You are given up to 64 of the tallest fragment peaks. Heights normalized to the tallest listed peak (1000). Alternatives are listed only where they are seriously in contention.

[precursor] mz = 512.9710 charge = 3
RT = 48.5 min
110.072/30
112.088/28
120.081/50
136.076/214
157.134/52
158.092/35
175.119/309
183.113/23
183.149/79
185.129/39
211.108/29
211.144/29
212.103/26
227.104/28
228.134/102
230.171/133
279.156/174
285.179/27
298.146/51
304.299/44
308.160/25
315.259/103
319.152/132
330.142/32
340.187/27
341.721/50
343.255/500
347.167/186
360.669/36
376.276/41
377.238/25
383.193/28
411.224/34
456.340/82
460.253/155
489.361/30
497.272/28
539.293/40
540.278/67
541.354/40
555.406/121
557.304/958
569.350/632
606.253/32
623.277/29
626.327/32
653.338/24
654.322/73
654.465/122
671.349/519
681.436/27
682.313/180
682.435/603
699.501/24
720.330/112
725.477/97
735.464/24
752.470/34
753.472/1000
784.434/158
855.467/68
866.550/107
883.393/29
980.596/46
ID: [TMT6plex]-IPELAINPLGDR [high, 99%]
PTMs: a TMT 6/10/11-plex tag on the N-terminus; Chemical formula: C66[13C]4H118N17[15N]O20; Calculated mass: 1535.8874 Da; Matched intensity: 80%; Backbone bonds with an ion: 9 of 11
Peak assignments:
110.072/30 n/a
112.088/28 immonium R-17
120.081/50 n/a
136.076/214 n/a
157.134/52 int(LA-28)
158.092/35 y1-17
175.119/309 y1
183.113/23 n/a
183.149/79 int(PL-28)
185.129/39 int(LA)
211.108/29 n/a
211.144/29 int(PL)
212.103/26 int(NP)
227.104/28 int(PE)
228.134/102 int(IN)
230.171/133 intact tag
279.156/174 y5^2+
285.179/27 n/a
298.146/51 n/a
304.299/44 n/a
308.160/25 n/a
315.259/103 a1
319.152/132 n/a
330.142/32 y3-17
340.187/27 int(PEL)
341.721/50 n/a
343.255/500 b1
347.167/186 y3
360.669/36 n/a
376.276/41 n/a
377.238/25 n/a
383.193/28 int(PLGD)
411.224/34 int(PELA)
456.340/82 n/a
460.253/155 y4
489.361/30 n/a
497.272/28 n/a
539.293/40 y5-18
540.278/67 y5-17
541.354/40 a3
555.406/121 n/a
557.304/958 y5
569.350/632 b3
606.253/32 n/a
623.277/29 n/a
626.327/32 n/a
653.338/24 y6-18
654.322/73 y6-17
654.465/122 n/a
671.349/519 y6
681.436/27 n/a
682.313/180 n/a
682.435/603 b4
699.501/24 n/a
720.330/112 n/a
725.477/97 a5
735.464/24 b5-18
752.470/34 n/a
753.472/1000 b5
784.434/158 y7
855.467/68 y8
866.550/107 b6
883.393/29 n/a
980.596/46 b7

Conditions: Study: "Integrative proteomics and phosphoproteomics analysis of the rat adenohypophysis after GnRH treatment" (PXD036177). This sample is of Rattus norvegicus origin. Proteins were subjected to digestion with trypsin. The fragmentation method was HCD, and the measurements were made on Q Exactive HF.